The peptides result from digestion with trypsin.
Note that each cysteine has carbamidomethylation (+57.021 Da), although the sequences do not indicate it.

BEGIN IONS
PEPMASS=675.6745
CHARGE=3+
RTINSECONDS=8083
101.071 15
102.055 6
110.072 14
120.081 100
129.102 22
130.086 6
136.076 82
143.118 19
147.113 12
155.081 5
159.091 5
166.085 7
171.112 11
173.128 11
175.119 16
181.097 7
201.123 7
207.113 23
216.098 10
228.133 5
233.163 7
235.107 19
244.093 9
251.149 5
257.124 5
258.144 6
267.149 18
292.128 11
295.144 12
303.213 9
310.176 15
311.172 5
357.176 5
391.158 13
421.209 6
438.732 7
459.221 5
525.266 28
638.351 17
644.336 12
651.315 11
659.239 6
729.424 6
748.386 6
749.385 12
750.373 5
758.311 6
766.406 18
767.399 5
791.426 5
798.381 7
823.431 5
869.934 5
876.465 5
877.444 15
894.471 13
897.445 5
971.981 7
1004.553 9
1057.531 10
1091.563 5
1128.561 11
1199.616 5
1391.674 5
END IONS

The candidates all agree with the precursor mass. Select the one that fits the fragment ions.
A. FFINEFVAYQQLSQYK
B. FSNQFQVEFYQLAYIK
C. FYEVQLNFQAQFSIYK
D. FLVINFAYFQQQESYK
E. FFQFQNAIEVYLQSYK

Candidate A. Matched b and y ions per candidate: 12 for A, 2 for B, 2 for C, 2 for D and 5 for E.

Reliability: confident
Matched peaks:
| m/z | ion |
|---|---|
| 147.113 | y1 |
| 310.176 | y2 |
| 525.266 | y4 |
| 638.351 | y5 |
| 766.406 | y6 |
| 894.471 | y7 |
| 1057.531 | y8 |
| 1128.561 | y9 |
| 295.144 | b2 |
| 651.315 | b5 |
| 798.381 | b6 |
| 897.445 | b7 |
| 129.102 | y1-H2O |
| 130.086 | y1-NH3 |
| 421.209 | y3-NH3 |
| 749.385 | y6-NH3 |
| 876.465 | y7-H2O |
| 877.444 | y7-NH3 |
| 438.732 | y7-H2O(2+) |
| 267.149 | a2 |
| 143.118 | int VA-CO |
| 171.112 | int VA |
| 173.128 | int LS-CO |
| 201.123 | int LS |
| 207.113 | int AY-CO |
| 216.098 | int SQ |
| 228.133 | int IN |
| 235.107 | int AY |
| 244.093 | int NE |
| 257.124 | int QQ |
| 292.128 | int YQ |
| 357.176 | int INE |
| 391.158 | int NEF |
| 101.071 | imm. Q |
| 102.055 | imm. E |
| 120.081 | imm. F |
| 136.076 | imm. Y |